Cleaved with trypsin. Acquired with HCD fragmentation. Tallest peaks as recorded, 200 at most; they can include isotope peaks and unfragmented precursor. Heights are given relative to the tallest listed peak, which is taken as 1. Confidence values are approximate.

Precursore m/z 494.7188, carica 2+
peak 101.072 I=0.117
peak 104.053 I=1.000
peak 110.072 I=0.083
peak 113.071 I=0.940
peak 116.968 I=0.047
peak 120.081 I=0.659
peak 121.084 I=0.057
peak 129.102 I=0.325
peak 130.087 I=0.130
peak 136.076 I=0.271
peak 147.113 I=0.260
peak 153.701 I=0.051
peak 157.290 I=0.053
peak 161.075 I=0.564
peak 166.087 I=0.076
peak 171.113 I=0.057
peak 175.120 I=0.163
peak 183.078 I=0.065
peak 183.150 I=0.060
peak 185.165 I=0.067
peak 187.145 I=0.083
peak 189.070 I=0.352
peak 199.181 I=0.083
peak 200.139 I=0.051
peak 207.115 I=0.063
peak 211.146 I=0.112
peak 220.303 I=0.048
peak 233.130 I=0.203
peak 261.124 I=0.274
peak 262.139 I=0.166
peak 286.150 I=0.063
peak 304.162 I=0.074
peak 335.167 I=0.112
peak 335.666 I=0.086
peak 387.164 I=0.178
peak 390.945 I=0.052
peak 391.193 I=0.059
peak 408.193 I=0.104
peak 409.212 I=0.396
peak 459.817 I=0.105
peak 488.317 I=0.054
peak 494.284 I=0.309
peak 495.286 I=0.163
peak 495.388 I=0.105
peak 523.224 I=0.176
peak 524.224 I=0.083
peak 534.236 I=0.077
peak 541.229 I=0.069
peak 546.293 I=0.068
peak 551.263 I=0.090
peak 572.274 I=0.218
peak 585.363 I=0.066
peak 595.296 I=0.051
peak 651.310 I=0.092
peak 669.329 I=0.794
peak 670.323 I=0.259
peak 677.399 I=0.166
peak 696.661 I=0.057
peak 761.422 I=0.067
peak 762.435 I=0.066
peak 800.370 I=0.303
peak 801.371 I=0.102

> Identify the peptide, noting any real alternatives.
GMMPYFDK
Confidence in the match: secure

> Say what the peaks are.
104.053 imm M | 669.329 y5 | 120.081 imm F | 161.075 a2 | 409.212 y3 | 189.070 b2 | 129.102 y1-H2O | 800.370 y6 | 261.124 PY internal | 136.076 imm Y | 147.113 y1 | 572.274 y4 | 233.130 PY-CO internal | 523.224 PYFD internal | 262.139 y2 | 130.087 y1-NH3 | 335.167 y5++ | 408.193 PYF internal | 801.371 y6 isotope | 651.310 y5-H2O | 335.666 y5++ isotope | 524.224 PYFD internal isotope | 121.084 imm F isotope

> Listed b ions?
b2.

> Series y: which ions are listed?
y1, y2, y3, y4, y5 and y6.

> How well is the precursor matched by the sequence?
The mass error is +3.7 ppm, as the calculated m/z is 494.7170.